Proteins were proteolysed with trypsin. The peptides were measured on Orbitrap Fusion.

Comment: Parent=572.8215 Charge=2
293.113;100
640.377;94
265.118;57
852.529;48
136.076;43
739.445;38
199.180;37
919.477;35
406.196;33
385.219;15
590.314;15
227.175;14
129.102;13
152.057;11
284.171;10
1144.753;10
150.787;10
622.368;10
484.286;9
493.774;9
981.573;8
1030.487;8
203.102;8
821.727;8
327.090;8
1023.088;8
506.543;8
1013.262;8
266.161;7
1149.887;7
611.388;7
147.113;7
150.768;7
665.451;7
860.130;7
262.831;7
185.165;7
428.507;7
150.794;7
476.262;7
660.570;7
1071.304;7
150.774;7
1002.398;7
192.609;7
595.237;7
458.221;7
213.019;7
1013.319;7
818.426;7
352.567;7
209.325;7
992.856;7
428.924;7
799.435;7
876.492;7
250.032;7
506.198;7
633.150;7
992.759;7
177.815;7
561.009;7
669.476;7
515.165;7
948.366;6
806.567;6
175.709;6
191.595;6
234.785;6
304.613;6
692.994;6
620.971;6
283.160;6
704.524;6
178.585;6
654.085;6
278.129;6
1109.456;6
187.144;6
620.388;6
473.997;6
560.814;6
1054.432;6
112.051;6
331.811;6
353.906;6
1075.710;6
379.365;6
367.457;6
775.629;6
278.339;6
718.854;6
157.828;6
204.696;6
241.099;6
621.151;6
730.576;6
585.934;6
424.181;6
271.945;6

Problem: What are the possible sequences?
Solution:
#1 YELVGVVTHK: 99%

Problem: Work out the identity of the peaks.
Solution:
129.102 y1-H2O
136.076 imm. Y
147.113 y1
265.118 a2
266.161 y2-H2O
284.171 y2
293.113 b2
385.219 y3
406.196 b3
484.286 y4
622.368 y6-H2O
640.377 y6
739.445 y7
852.529 y8
981.573 y9

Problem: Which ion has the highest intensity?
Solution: The peak at m/z 293.113 is the ion b2, which here means the first 2 residues (YE), charge 1+.